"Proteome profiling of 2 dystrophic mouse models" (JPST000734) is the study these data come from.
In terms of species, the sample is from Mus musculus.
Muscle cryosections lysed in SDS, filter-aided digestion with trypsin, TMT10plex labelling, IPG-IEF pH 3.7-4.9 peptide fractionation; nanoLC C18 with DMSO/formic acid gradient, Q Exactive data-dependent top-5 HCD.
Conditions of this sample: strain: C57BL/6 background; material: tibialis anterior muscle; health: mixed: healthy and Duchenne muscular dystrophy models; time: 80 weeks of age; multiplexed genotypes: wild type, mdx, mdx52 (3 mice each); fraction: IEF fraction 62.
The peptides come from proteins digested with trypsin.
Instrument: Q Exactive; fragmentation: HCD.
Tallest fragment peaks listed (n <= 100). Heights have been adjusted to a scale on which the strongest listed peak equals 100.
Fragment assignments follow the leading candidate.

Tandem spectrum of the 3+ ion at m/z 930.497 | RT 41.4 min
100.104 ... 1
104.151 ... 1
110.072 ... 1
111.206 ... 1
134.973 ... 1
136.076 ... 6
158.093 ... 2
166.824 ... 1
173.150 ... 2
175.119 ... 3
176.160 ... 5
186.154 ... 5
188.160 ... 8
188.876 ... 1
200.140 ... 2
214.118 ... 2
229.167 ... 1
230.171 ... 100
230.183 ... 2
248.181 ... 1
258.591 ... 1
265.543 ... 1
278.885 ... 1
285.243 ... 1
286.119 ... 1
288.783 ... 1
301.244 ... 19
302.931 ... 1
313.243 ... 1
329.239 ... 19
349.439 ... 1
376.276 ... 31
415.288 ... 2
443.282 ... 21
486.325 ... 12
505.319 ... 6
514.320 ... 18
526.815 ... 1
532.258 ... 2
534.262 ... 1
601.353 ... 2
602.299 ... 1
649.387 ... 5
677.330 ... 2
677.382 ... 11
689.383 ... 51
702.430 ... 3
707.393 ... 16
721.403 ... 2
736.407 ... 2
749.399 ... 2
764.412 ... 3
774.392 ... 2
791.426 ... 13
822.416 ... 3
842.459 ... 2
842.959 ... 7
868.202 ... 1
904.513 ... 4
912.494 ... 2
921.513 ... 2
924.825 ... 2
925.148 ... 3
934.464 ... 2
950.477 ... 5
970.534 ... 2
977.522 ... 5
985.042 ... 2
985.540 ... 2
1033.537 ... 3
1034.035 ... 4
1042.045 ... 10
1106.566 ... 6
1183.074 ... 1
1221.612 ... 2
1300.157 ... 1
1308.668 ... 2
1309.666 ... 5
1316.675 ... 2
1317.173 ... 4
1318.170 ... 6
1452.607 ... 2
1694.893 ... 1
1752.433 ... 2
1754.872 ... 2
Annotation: {"y1": 376.276, "y2": 505.319, "y3": 707.393, "y4": 822.416, "y5": 950.477, "y9^2": 842.459, "b1": 329.239, "b2": 443.282, "b3": 514.320, "b4": 677.382, "b5": 791.426, "b6": 904.513, "b8": 1106.566, "b14^2": 1042.045, "y3-18": 689.383, "b5-17": 774.392, "b14-17^2": 1033.537, "a1": 301.244, "a2": 415.288, "a3": 486.325, "a4": 649.387, "parent-17^3": 924.825, "int(NV)": 214.118, "int(K(tmt)QD)": 601.353, "int(YK(tmt)QD)": 764.412, "immonium Y": 136.076, "tag ion": 230.171, "b14-17^2+i": 1034.035}
Top hit: (tmt)-VNAYNLSDNVYK(tmt)QDW(ox)EK(tmt) (90%)
Modified residues: a TMT 6/10/11-plex tag on the N-terminus, a TMT 6/10/11-plex tag on K12, oxidation on W15 and a TMT 6/10/11-plex tag on K17; Monoisotopic mass: 2788.4640 Da; Cleavages seen: 12 of 16; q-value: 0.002